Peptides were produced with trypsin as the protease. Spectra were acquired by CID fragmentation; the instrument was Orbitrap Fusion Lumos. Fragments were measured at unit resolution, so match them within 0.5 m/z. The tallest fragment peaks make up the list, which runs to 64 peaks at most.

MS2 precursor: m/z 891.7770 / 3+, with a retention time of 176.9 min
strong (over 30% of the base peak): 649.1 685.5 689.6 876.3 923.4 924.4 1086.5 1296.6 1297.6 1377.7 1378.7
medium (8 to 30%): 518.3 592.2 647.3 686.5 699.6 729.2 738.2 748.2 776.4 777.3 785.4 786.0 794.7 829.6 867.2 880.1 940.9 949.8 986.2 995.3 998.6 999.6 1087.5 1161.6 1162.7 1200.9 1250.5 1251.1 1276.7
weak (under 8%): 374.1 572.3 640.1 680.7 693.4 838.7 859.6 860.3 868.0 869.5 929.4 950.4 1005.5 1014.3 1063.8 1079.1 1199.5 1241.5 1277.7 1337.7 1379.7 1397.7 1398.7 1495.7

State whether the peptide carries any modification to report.
Yep: a TMT 6/10/11-plex tag on the N-terminus.

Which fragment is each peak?
518.3 → y(4)
647.3 → y(5)
776.4 → y(6)
923.4 → y(7)
1086.5 → y(8)
1199.5 → y(9)
1296.6 → y(10)
649.1 → y(10)++
1397.7 → y(11)
699.6 → y(11)++
995.3 → y(16)++
572.3 → b(3)
685.5 → b(4)
869.5 → b(6)
998.6 → b(7)
1161.6 → b(8)
1276.7 → b(9)
1377.7 → b(10)
689.6 → b(10)++
738.2 → b(11)++
794.7 → b(12)++
876.3 → b(13)++
949.8 → b(14)++
1014.3 → b(15)++
1200.9 → b(18)++
1250.5 → b(19)++
1495.7 → y(12)-NH3
829.6 → y(13)-H2O++
785.4 → b(12)-H2O++
867.2 → b(13)-H2O++
686.5 → b(4) 13C
777.3 → y(6) 13C
924.4 → y(7) 13C
999.6 → b(7) 13C
1087.5 → y(8) 13C
1162.7 → b(8) 13C
1277.7 → b(9) 13C
1297.6 → y(10) 13C
1398.7 → y(11) 13C

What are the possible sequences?
[TMT6plex]-IQTLPSEYDTPLYFEEDEVR
Confidence in the match: near certain, 99%

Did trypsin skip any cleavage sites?
None were missed.

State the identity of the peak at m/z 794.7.
Peak at m/z 794.7, assigned b(12)++: the first 12 residues (IQTLPSEYDTPL), charge 2+.

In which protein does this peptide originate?
Actin-histidine N-methyltransferase (SETD3, Q86TU7), residues 176 to 195.